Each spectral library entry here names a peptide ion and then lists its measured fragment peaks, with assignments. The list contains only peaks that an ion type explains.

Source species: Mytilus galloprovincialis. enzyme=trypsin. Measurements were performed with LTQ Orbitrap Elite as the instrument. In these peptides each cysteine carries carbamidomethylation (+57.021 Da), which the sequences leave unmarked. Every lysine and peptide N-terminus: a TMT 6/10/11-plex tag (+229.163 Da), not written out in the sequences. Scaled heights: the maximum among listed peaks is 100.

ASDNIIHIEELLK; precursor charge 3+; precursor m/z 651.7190
110.070	61	imm(H)
230.169	25	tag ion
376.276	24	y_1
503.265	21	b_3
602.444	16	y_3
617.306	62	b_4
702.396	33	a_5
730.392	100	b_5
731.484	13	y_4
843.475	53	b_6
860.526	30	y_5
Certainty: almost certain, 99%